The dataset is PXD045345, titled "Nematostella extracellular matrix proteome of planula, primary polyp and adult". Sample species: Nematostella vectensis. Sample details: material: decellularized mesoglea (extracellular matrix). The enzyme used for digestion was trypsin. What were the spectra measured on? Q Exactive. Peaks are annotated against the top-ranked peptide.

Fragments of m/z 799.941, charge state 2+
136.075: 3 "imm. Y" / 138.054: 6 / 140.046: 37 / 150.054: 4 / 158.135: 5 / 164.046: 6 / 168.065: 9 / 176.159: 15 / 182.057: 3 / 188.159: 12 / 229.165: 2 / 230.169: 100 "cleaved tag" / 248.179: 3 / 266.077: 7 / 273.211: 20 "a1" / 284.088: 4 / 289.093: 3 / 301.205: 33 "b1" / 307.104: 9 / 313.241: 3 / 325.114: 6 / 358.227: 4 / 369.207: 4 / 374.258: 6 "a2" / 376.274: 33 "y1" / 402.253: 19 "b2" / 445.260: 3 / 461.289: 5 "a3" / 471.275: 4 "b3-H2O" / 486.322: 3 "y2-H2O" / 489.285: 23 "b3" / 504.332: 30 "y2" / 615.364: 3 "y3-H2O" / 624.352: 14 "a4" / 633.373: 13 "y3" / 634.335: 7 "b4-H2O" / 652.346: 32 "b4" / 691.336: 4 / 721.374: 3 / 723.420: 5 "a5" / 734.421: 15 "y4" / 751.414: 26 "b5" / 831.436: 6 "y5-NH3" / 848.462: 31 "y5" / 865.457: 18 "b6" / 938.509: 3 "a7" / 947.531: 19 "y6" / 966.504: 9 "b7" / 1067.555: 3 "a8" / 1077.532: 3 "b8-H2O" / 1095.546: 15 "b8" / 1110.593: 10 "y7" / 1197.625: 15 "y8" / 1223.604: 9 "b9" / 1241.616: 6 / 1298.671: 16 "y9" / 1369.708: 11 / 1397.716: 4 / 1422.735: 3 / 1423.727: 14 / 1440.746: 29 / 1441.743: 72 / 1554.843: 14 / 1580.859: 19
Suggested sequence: (+229.16)-ATSYVNTEQK(+229.16) (almost certain)
Mods: a TMT 6/10/11-plex tag on the N-terminus and a TMT 6/10/11-plex tag on K10
Theoretical neutral mass: 1597.8717 Da
Cleavages seen: 9 of 9
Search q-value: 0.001
Protein match: Uncharacterized protein (NEMVEDRAFT_v1g175175, A7SWZ6)
Protein's organism: Nematostella vectensis
Observed mass: 1597.867 Da
Specificity: one end was not made by the enzyme
Residues the ladder does not order: none